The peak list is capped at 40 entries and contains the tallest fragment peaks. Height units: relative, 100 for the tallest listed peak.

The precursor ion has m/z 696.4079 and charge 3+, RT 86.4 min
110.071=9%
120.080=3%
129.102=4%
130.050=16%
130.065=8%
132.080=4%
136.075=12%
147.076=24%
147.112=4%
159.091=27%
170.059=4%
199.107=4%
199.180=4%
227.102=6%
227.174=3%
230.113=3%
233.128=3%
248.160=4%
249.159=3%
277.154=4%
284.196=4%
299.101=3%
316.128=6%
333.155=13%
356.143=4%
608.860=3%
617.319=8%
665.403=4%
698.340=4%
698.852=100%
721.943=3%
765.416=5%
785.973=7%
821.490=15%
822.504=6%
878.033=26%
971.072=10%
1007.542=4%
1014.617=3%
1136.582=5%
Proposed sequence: LLGIHTQTRPVIIQALWQ
Confidence: 0.99
Alternatives: -
Modified residues: none | Chemical formula: C97H159N27O24 | Monoisotopic mass: 2086.2051 Da | Bond coverage: 9 of 17 | Protein match: SWI/SNF-related matrix-associated actin-dependent regulator of chromatin subfamily D member 1 (SMARCD1, Q96GM5) | Species: Homo sapiens | Precursor neutral mass: 2086.202 Da | Specificity: one end was not made by the enzyme | Order not fixed by the main ion series: I4-V11
Assignments:
immonium H: 110.071
y_1-NH3+: 130.050
y_1+: 147.076
immonium W: 159.091
a_2+: 199.180
b_2+: 227.174
int. TQ: 230.113
b_3+: 284.196
y_2-NH3+: 316.128
y_2+: 333.155
b_11++: 608.860
b_12++: 665.403
b_13++: 721.943
b_14++: 785.973
b_15++: 821.490
b_16++: 878.033
b_17++: 971.072

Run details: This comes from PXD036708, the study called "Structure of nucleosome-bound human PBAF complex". Source organism: Homo sapiens. Conditions of this sample: strain: Expi293F; material: purified recombinant PBAF complex bound to acetylated nucleosome; treatment: DSS cross-linking with ADP-BeF3. Digestion enzyme: trypsin. Tandem mass spectra were obtained on Q Exactive by means of HCD fragmentation.